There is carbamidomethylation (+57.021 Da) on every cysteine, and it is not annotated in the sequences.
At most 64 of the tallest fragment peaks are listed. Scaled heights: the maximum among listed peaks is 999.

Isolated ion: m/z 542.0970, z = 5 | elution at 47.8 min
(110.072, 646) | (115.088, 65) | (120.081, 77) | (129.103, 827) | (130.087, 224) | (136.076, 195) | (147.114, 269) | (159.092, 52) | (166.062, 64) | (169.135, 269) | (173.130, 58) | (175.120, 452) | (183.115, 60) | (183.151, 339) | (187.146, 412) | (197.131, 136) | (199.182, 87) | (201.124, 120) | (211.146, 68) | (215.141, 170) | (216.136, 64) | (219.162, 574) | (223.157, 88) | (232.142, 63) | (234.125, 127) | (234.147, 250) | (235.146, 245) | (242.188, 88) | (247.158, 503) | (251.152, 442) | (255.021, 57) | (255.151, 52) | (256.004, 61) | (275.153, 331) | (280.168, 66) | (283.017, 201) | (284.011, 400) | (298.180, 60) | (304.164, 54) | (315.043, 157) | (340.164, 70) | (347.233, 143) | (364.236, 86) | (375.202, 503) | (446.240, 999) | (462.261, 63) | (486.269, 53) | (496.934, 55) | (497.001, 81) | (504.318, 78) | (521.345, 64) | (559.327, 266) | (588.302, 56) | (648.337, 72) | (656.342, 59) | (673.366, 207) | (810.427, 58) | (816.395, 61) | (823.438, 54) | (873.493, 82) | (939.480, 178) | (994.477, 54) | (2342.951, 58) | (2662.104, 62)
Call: [Carbamyl]-IHLKPVTLLTEQDHVEHNLAAER
Est. probability: 0.50
Lower-ranked matches: IHLK[Carbamyl]PVTLLTEQDHVEHNLAAER, probability 0.40
The site of the modification is ambiguous.
Peak annotations for the leading candidate:
mz,ion
110.072,imm H
129.103,a1
175.120,y1
280.168,y5++
298.180,internal-PVT
304.164,y2
375.202,y3
446.240,y4
559.327,y5
588.302,y10++
656.342,y6-NH3
673.366,y6
810.427,y7
816.395,y14-NH3++
939.480,y8

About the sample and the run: The sample material stems from Homo sapiens. Peptides were generated by digestion with trypsin. Fragmentation: HCD.